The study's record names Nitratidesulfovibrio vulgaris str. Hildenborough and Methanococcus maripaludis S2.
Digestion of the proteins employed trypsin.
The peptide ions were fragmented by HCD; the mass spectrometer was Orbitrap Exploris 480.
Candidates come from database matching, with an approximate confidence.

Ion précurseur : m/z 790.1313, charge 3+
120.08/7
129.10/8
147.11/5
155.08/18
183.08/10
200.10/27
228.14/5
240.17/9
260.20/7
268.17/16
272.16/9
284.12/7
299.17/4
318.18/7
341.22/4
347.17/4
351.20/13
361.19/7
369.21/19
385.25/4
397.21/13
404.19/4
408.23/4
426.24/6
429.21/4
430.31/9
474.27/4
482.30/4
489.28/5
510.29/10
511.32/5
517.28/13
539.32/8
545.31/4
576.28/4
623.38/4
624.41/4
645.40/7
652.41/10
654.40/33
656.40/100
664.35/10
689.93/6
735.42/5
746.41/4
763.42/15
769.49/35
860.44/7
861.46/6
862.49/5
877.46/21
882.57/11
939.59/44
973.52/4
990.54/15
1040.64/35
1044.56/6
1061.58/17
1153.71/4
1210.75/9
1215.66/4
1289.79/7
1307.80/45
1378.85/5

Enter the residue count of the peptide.
It has 23 residues.

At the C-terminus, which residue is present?
Lysine, K.

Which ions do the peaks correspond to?
Imm-F 120.08, y1-H2O 129.10, y1 147.11, internal PG 155.08, b2-NH3 183.08, b2 200.10, internal NI 228.14, y2 260.20, internal PGL 268.17, internal GLT 272.16, internal PEG 284.12, internal NIA 299.17, internal FGL 318.18, b3 347.17, internal FVN 361.19, internal PGLT 369.21, y7^2 385.25, internal LPEG 397.21, b4 404.19, internal PGLTG 426.24, y4 430.31, internal LFVN 474.27, a5 489.28, internal PEGII 510.29, b5 517.28, internal PGLTGL 539.32, y13-H2O^2 645.40, y13^2 654.40, y6 656.40, b6 664.35, y14^2 689.93, a7 735.42, b7 763.42, y7 769.49, b8-NH3 860.44, b8 877.46, y8 882.57, y9 939.59, b9-NH3 973.52, b9 990.54, y10 1040.64, b10-NH3 1044.56, b10 1061.58, y12 1210.75, b12 1215.66, y13-H2O 1289.79, y13 1307.80, y14 1378.85

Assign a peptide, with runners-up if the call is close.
{"AQFGLFVNIAPGLTGLLPEGIIK": 0.99}